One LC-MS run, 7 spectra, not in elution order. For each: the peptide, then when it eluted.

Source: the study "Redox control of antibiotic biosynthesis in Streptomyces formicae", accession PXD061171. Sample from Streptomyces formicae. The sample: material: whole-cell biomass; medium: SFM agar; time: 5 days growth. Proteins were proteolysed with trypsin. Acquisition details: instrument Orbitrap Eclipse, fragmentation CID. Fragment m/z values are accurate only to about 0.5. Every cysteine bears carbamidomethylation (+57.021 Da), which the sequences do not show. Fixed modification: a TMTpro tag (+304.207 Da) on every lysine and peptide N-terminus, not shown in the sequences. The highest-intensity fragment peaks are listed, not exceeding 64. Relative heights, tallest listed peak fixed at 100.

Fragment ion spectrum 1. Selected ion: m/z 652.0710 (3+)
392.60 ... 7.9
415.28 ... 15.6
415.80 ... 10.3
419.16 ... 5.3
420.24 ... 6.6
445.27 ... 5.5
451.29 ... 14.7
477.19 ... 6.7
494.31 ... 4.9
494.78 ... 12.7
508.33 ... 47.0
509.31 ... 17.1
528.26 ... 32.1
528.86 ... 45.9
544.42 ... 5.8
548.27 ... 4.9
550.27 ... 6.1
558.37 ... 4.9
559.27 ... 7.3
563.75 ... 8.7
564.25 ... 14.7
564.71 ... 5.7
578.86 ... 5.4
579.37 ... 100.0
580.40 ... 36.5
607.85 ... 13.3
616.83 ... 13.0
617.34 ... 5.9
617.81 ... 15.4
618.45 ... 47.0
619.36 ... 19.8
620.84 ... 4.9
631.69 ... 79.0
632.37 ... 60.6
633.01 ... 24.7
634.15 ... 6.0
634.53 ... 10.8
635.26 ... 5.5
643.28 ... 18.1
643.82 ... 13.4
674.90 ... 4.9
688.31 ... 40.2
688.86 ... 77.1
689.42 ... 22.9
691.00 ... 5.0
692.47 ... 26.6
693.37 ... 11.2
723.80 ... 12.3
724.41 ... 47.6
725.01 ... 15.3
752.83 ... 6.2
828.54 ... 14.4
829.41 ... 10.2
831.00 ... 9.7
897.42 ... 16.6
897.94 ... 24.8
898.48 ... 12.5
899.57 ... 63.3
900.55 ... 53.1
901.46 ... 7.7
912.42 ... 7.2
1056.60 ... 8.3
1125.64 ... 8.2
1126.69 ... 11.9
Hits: {"TVLPIAPEHIAGK": 0.99}
Ions assigned: 451.29: y(1)+, 508.33: y(2)+, 509.31: y(2)+ iso1, 528.26: y(7)++, 564.25: y(8)++, 579.37: y(3)+, 580.40: y(3)+ iso1, 618.45: b(3)+, 619.36: b(3)+ iso1, 620.84: y(9)++, 631.69: b(9)++, 688.86: b(10)++, 692.47: y(4)+, 693.37: y(4)+ iso1, 724.41: b(11)++, 828.54: b(5)+, 899.57: b(6)+, 1125.64: b(8)+, 1126.69: y(8)+
Eluted at 73.3 min

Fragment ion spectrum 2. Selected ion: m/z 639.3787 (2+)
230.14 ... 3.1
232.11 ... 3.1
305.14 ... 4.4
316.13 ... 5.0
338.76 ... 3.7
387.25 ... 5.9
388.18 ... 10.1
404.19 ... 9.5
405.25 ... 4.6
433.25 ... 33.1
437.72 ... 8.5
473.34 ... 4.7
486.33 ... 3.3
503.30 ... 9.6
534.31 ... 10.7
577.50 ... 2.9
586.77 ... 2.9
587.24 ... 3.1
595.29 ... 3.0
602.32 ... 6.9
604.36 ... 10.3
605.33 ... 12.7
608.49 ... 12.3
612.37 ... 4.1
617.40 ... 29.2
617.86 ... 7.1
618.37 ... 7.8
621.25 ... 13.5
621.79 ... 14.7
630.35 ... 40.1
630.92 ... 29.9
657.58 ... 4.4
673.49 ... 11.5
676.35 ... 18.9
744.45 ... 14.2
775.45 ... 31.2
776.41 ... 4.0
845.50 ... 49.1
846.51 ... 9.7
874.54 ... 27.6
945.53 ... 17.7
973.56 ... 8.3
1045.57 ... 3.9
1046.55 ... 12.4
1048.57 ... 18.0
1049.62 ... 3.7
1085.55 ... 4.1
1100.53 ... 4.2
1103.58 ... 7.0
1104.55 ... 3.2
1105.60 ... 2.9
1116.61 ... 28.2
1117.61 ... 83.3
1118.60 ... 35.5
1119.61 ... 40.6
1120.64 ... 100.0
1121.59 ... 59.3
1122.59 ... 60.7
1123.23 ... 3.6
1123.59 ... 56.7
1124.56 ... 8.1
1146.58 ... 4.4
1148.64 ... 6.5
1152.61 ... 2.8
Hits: {"QTAAVVATGR": 0.99}
Ions assigned: 232.11: y(2)+, 316.13: y(3)-NH3+, 387.25: y(4)-NH3+, 404.19: y(4)+, 433.25: b(1)+, 486.33: y(5)-NH3+, 503.30: y(5)+, 534.31: b(2)+, 587.24: b(3)-H2O+, 602.32: y(6)+, 605.33: b(3)+, 630.35: prec-H2O++, 673.49: y(7)+, 676.35: b(4)+, 744.45: y(8)+, 775.45: b(5)+, 776.41: b(5)+ iso1, 845.50: y(9)+, 846.51: y(9)+ iso1, 874.54: b(6)+, 945.53: b(7)+, 1046.55: b(8)+, 1085.55: b(9)-H2O+, 1103.58: b(9)+, 1104.55: b(9)+ iso1
Eluted at 42.8 min

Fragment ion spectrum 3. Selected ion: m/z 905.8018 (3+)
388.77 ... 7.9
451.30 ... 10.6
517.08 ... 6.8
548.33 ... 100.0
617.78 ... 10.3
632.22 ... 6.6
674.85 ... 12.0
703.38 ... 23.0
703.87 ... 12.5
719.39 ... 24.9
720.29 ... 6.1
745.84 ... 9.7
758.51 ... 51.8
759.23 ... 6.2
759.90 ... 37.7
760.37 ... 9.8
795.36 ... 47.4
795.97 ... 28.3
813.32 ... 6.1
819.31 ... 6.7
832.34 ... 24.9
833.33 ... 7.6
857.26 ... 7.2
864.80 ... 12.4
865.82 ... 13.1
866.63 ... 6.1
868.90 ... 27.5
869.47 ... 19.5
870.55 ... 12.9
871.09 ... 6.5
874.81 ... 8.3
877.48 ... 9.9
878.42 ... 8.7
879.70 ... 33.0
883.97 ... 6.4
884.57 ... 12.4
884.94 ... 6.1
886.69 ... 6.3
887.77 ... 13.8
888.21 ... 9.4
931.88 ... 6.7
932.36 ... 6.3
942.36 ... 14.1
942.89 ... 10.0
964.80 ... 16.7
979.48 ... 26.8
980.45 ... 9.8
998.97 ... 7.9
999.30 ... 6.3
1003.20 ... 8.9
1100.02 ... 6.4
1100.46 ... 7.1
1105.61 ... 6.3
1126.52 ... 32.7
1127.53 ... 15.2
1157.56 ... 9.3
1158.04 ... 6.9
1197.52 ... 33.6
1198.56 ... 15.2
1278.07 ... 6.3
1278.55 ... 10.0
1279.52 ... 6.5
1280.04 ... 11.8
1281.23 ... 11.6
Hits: {"IRSDETVENGLAFFISDDNLR": 0.99}
Ions assigned: 388.77: b(4)++, 617.78: b(8)++, 632.22: y(5)+, 674.85: b(9)++, 703.38: b(10)++, 719.39: y(6)+, 720.29: y(6)+ iso1, 758.51: b(4)-H2O+, 759.90: b(11)++, 795.36: b(12)++, 832.34: y(7)+, 833.33: y(7)+ iso1, 868.90: b(13)++, 877.48: a(5)+, 942.36: b(14)++, 979.48: y(8)+, 980.45: y(8)+ iso1, 998.97: b(15)++, 1100.02: b(17)++, 1105.61: b(7)+, 1126.52: y(9)+, 1127.53: y(9)+ iso1, 1157.56: b(18)++, 1197.52: y(10)+, 1198.56: y(10)+ iso1
Eluted at 93.6 min

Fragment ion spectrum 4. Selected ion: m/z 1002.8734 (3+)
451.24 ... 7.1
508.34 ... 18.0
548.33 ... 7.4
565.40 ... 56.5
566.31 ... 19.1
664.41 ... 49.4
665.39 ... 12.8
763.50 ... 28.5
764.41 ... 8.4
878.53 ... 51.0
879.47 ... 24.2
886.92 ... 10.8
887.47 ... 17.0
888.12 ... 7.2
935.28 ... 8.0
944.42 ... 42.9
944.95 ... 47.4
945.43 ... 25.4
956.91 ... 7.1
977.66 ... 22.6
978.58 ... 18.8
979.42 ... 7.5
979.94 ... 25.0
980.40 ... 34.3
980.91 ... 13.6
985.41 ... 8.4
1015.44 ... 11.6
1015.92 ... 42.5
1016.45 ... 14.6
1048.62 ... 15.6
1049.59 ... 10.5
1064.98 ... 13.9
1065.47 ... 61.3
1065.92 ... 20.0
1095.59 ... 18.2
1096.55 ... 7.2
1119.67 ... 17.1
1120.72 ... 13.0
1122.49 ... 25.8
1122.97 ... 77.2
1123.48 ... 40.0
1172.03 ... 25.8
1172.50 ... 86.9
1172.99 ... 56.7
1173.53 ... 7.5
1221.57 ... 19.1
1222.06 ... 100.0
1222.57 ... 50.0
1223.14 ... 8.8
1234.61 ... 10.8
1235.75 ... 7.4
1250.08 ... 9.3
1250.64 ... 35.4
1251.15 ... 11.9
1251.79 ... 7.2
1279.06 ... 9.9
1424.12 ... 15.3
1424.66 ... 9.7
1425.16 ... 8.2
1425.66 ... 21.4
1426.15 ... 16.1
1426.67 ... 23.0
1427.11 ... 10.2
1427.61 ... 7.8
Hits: {"KDNEPYSCGLDAAVDVVGGK": 0.99}
Ions assigned: 451.24: y(1)+, 508.34: y(2)+, 565.40: y(3)+, 566.31: y(3)+ iso1, 664.41: y(4)+, 665.39: y(4)+ iso1, 763.50: y(5)+, 764.41: y(5)+ iso1, 878.53: y(6)+, 879.47: y(6)+ iso1, 886.92: b(10)++, 944.95: b(11)++, 956.91: y(16)++, 977.66: y(7)+, 980.40: b(12)++, 1015.92: b(13)++, 1048.62: y(8)+, 1049.59: y(8)+ iso1, 1065.47: b(14)++, 1095.59: b(4)+, 1096.55: b(4)+ iso1, 1119.67: y(9)+, 1120.72: y(9)+ iso1, 1122.97: b(15)++, 1172.50: b(16)++, 1222.06: b(17)++, 1234.61: y(10)+, 1235.75: y(10)+ iso1, 1250.08: b(18)++, 1279.06: b(19)++, 1425.66: b(7)-NH3+
Eluted at 77.4 min

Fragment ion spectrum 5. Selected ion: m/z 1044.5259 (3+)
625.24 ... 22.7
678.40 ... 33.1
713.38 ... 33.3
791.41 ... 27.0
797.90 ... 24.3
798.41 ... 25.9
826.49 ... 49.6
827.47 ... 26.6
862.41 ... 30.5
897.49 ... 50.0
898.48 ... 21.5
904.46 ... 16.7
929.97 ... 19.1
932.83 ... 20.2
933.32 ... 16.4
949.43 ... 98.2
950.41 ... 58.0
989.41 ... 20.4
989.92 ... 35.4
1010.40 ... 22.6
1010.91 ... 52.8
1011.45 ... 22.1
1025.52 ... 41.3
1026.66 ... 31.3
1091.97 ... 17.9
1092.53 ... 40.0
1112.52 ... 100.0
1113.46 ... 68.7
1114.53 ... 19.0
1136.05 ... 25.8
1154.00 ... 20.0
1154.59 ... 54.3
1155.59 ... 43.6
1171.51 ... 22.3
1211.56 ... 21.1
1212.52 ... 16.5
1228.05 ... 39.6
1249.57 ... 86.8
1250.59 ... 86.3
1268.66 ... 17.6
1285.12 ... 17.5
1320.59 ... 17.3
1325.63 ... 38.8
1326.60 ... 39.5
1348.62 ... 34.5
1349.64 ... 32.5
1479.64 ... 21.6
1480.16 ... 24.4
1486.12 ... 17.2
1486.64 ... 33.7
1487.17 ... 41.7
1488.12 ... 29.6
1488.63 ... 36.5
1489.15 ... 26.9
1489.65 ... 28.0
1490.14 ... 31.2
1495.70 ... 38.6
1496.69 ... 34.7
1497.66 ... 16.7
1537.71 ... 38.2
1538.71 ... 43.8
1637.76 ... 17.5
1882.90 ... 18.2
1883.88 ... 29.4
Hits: {"GFGFIAQEGGGPDVFVHYSAINANGFR": 0.99}
Ions assigned: 625.24: y(11)++, 678.40: y(6)+, 713.38: b(4)+, 791.41: y(7)+, 797.90: y(14)++, 826.49: b(5)+, 827.47: b(5)+ iso1, 862.41: y(8)+, 897.49: b(6)+, 898.48: b(6)+ iso1, 932.83: y(17)++ or b(16)-H2O++, 949.43: y(9)+, 950.41: y(9)+ iso1, 989.92: y(19)++, 1010.91: b(17)++, 1025.52: b(7)+, 1026.66: b(7)+ iso1, 1092.53: b(18)++, 1112.52: y(10)+, 1113.46: y(10)+ iso1, 1136.05: b(19)++, 1154.00: y(22)++, 1154.59: b(8)+, 1155.59: b(8)+ iso1, 1171.51: b(20)++, 1211.56: b(9)+, 1212.52: b(9)+ iso1, 1228.05: b(21)++, 1249.57: y(11)+, 1268.66: b(10)+, 1285.12: b(22)++, 1320.59: b(23)++, 1325.63: b(11)+, 1326.60: b(11)+ iso1, 1348.62: y(12)+, 1349.64: y(12)+ iso1, 1479.64: b(26)++, 1495.70: y(13)+, 1496.69: y(13)+ iso1, 1537.71: b(13)+, 1538.71: b(13)+ iso1, 1882.90: b(16)+
Eluted at 93.0 min

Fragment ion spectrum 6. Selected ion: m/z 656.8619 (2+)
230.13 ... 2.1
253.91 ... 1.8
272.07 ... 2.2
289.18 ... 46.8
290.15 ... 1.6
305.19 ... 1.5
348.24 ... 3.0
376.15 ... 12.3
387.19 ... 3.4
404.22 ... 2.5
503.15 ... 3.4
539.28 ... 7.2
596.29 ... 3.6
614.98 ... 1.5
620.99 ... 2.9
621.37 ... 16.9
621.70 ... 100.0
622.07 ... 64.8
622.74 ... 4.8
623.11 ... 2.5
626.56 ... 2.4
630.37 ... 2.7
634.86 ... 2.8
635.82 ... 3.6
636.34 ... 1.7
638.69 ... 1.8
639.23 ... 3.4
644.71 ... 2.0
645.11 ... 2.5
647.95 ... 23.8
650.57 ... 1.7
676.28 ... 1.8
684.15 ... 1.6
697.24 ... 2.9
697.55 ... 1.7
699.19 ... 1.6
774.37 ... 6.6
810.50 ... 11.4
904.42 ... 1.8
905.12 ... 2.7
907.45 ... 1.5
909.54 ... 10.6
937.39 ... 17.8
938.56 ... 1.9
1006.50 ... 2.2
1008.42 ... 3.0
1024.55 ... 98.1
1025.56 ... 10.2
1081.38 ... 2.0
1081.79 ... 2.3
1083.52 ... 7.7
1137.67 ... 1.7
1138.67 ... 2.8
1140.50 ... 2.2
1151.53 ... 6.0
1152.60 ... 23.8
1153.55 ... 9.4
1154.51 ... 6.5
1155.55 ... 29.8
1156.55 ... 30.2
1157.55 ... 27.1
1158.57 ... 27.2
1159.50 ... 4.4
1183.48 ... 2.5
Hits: {"AYGTLVDGGR": 0.99}
Ions assigned: 272.07: y(3)-NH3+, 289.18: y(3)+, 348.24: a(1)+, 376.15: b(1)+, 387.19: y(4)-NH3+, 404.22: y(4)+, 503.15: y(5)+, 539.28: b(2)+, 596.29: b(3)+, 647.95: prec-H2O++, 697.24: b(4)+, 774.37: y(8)+, 810.50: b(5)+, 909.54: b(6)+, 937.39: y(9)+, 938.56: y(9)+ iso1, 1006.50: b(7)-H2O+, 1024.55: b(7)+, 1025.56: b(7)+ iso1, 1138.67: b(9)+
Eluted at 56.7 min

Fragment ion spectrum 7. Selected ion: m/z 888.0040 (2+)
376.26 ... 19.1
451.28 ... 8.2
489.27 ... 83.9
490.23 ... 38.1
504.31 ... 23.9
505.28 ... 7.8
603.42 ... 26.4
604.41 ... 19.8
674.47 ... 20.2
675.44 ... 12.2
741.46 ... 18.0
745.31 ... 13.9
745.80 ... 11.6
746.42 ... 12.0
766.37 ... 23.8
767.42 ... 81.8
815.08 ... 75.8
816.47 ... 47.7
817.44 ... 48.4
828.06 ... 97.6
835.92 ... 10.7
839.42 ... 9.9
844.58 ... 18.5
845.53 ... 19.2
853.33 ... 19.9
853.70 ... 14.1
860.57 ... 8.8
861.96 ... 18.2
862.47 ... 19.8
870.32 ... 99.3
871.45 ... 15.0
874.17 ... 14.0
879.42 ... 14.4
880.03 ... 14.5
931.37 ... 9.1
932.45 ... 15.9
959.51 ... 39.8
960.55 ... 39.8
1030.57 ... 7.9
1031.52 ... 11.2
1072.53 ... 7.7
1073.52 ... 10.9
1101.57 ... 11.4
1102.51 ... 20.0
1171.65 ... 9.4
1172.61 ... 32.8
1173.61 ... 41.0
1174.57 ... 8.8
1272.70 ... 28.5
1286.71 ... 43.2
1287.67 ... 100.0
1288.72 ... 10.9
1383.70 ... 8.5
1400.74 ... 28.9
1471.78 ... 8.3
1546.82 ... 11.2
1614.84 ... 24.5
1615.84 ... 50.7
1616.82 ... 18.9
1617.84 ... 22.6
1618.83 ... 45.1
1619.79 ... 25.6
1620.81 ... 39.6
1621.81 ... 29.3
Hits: {"AQVAAVDLVDGLGSR": 0.99}
Ions assigned: 376.26: b(1)+, 489.27: y(5)+, 504.31: b(2)+, 505.28: b(2)+ iso1, 603.42: b(3)+, 674.47: b(4)+, 745.31: b(5)+, 816.47: y(8)+, 844.58: b(6)+, 931.37: y(9)+, 959.51: b(7)+, 1030.57: y(10)+, 1072.53: b(8)+, 1101.57: y(11)+, 1171.65: b(9)+, 1172.61: y(12)+, 1286.71: b(10)+
Eluted at 82.1 min